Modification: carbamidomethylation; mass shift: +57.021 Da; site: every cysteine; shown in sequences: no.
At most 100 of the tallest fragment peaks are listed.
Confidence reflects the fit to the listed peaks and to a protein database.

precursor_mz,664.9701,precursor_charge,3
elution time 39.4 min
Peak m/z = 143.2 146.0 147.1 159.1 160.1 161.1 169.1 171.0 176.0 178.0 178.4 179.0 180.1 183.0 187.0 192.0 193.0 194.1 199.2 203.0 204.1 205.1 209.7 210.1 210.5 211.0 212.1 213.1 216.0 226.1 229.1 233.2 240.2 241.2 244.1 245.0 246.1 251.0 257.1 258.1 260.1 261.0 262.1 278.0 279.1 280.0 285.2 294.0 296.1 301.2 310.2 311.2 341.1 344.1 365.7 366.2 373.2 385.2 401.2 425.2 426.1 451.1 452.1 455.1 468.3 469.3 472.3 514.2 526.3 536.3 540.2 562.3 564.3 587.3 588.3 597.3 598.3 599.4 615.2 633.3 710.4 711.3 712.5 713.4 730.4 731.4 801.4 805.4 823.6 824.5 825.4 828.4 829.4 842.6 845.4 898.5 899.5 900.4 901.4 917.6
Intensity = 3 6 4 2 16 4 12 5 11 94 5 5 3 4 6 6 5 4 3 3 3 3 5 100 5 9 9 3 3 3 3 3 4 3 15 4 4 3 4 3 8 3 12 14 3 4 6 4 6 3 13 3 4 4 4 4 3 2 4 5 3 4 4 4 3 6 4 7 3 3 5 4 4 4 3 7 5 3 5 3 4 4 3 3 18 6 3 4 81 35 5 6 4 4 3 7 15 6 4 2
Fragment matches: 730.4: y7+, 899.5: b8+, 262.1: y2+, 898.5: y9+, 828.4: b7+, 900.4: b8+ M+1, 731.4: y7+ M+1, 285.2: b2+, 562.3: y5+, 829.4: b7+ M+1, 801.4: y8+, 633.3: y6+
Peptide candidates: {"FHPDTDDAPVPAPAGDQKD": "fairly confident, 90%"}
Elemental formula: C86H125N23O32 | Observed mass: 1991.888 Da | Specificity: one end was not made by the enzyme | Stretches of unproven order: F1-H2, P3-D7, P9-V10, G15-Q17, K18-D19

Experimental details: Digestion: trypsin. Precursors were fragmented using HCD. The fragment scans are low resolution (about ±0.5 m/z).